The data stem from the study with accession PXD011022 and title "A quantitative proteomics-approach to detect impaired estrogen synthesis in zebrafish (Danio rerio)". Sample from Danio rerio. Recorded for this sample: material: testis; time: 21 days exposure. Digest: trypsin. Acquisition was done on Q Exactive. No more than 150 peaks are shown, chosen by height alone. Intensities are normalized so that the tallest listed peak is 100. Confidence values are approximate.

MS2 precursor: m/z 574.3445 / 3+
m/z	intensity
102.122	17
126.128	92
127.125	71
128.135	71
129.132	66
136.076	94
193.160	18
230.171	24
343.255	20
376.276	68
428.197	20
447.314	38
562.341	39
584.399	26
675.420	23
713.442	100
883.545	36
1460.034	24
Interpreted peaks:
- 126.128: tag reporter
- 127.125: tag reporter
- 128.135: tag reporter
- 129.132: tag reporter
- 136.076: Imm-Y
- 230.171: whole tag
- 343.255: b1
- 376.276: y1
- 447.314: y2
- 562.341: y3
- 584.399: b4
- 675.420: y4
- 713.442: b5
- 883.545: b7
Call: [TMT6plex]-LLGAELGYLDAK[TMT6plex] (0.99)
Chemical formula: C74[13C]8H135N15[15N]2O22 | Explained intensity: 91% | Bonds covered: 8 of 11 | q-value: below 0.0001 | Protein: Apolipoprotein B-100 (apobb.2, A0A8M1RMK1) | Residues: 734-745 | Measured neutral mass: 1720.012 Da | Residues the ladder does not order: L2-A4, L6-G7